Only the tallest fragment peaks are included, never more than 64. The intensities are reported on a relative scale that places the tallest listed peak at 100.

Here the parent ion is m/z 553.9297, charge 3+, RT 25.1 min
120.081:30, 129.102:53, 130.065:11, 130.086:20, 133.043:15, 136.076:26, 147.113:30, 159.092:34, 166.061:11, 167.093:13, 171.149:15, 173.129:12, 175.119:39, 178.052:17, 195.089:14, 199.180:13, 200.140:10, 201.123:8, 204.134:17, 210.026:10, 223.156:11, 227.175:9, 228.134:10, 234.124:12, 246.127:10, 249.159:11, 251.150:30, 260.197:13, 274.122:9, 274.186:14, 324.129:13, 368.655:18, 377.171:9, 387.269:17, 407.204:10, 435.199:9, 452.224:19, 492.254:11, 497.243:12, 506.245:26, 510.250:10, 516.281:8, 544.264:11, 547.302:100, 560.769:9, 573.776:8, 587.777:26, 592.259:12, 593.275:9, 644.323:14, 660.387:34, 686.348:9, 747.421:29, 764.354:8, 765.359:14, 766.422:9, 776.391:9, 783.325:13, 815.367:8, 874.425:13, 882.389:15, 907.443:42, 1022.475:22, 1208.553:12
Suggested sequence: KEGHWDC[Carbamidomethyl]SIC[Carbamidomethyl]LVR (0.99)
Modifications: carbamidomethylation on C7 and carbamidomethylation on C10
Precursor error: +0.9 ppm
Bonds covered: 9 of 12
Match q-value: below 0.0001
Protein's organism: Homo sapiens
Fragment matches:
120.081:30 (none), 129.102:53 (none), 130.065:11 (none), 130.086:20 (none), 133.043:15 (imm. C(cam)), 136.076:26 (none), 147.113:30 (none), 159.092:34 (imm. W), 166.061:11 (none), 167.093:13 (none), 171.149:15 (none), 173.129:12 (none), 175.119:39 (y1), 178.052:17 (none), 195.089:14 (none), 199.180:13 (none), 200.140:10 (none), 201.123:8 (none), 204.134:17 (none), 210.026:10 (none), 223.156:11 (none), 227.175:9 (none), 228.134:10 (none), 234.124:12 (none), 246.127:10 (none), 249.159:11 (none), 251.150:30 (none), 260.197:13 (none), 274.122:9 (none), 274.186:14 (y2), 324.129:13 (internal-EGH), 368.655:18 (b6-NH3++), 377.171:9 (b6++), 387.269:17 (y3), 407.204:10 (none), 435.199:9 (b4-NH3), 452.224:19 (b4), 492.254:11 (none), 497.243:12 (none), 506.245:26 (none), 510.250:10 (none), 516.281:8 (none), 544.264:11 (none), 547.302:100 (y4), 560.769:9 (none), 573.776:8 (none), 587.777:26 (none), 592.259:12 (none), 593.275:9 (none), 644.323:14 (none), 660.387:34 (y5), 686.348:9 (none), 747.421:29 (y6), 764.354:8 (none), 765.359:14 (none), 766.422:9 (none), 776.391:9 (none), 783.325:13 (none), 815.367:8 (none), 874.425:13 (none), 882.389:15 (none), 907.443:42 (y7), 1022.475:22 (y8), 1208.553:12 (y9)

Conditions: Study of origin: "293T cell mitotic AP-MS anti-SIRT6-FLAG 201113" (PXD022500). Source organism: Homo sapiens. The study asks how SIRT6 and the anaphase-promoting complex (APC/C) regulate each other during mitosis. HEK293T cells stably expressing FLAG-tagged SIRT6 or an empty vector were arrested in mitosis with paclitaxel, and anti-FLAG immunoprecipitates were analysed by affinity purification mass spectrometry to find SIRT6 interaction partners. Sample details: strain: HEK293T; material: cells; treatment: paclitaxel (mitotic arrest); time: mitosis; medium: DMEM with 10% fetal bovine serum; extract: anti-FLAG immunoprecipitation, in-gel digest. Proteins were digested with trypsin. The instrument in this experiment was Q Exactive HF; ions were fragmented by HCD.